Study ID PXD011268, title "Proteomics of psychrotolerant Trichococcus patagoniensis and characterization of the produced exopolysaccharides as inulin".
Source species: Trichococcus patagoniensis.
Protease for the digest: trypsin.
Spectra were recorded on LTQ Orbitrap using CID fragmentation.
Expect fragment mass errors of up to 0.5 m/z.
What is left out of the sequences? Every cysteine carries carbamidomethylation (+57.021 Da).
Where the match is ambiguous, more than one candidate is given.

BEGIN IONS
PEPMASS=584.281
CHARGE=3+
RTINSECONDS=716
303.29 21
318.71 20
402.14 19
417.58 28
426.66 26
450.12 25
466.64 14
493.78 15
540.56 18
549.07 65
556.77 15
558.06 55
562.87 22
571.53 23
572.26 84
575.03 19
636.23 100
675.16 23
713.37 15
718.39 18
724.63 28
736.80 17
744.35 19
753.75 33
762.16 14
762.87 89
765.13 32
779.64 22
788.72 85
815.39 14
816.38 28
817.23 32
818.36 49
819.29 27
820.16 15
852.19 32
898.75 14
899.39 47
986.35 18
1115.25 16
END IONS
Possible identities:
  LLKNEDGESESM[+15.9949]VQR (confident, 99%)
Molecular formula: C70H119N21O29S | Theoretical neutral mass: 1749.8203 Da
Fragment matches: 303.29 -> y2, 402.14 -> y3, 549.07 -> y4, 636.23 -> y5, 318.71 -> y5++, 765.13 -> y6, 852.19 -> y7, 426.66 -> y7++, 762.87 -> y13++, 713.37 -> b6, 899.39 -> b8, 450.12 -> b8++, 986.35 -> b9, 493.78 -> b9++, 1115.25 -> b10, 558.06 -> b10++, 675.16 -> b12++, 724.63 -> b13++, 788.72 -> b14++, 417.58 -> y7-H2O++